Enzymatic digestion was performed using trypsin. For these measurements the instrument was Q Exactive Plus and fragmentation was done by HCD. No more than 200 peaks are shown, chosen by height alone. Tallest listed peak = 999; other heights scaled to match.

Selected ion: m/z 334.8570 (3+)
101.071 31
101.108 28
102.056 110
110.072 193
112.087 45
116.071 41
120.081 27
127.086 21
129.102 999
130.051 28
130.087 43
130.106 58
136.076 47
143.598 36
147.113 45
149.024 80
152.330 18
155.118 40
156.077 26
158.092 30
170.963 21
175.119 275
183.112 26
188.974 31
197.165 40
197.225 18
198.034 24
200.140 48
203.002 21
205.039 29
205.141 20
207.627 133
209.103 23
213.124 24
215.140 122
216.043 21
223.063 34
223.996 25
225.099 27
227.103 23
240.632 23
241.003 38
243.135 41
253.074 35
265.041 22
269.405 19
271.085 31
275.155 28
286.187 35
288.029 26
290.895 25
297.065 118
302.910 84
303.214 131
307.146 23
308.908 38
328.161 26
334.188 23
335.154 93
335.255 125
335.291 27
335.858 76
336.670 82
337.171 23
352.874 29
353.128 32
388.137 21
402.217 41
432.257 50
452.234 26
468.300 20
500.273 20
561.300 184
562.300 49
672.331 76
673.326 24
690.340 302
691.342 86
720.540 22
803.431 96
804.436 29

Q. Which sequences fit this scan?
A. AKIEEEKR - 0.99

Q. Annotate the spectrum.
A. [(175.119, "y1"), (303.214, "y2"), (432.257, "y3"), (561.300, "y4"), (690.340, "y5"), (803.431, "y6"), (402.217, "y6 2+"), (200.140, "b2"), (158.092, "y1-NH3"), (286.187, "y2-NH3"), (143.598, "y2-NH3 2+"), (207.627, "y3-H2O 2+"), (672.331, "y5-H2O"), (336.670, "y5-H2O 2+"), (183.112, "b2-NH3"), (213.124, "b4-NH3 2+"), (388.137, "EEE internal"), (500.273, "KIEE internal"), (101.108, "K immonium"), (102.056, "E immonium"), (112.087, "R-NH3 immonium"), (337.171, "y5-H2O 2+ isotope"), (562.300, "y4 isotope"), (691.342, "y5 isotope"), (804.436, "y6 isotope")]

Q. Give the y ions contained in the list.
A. y1, y2, y3, y4, y5 and y6.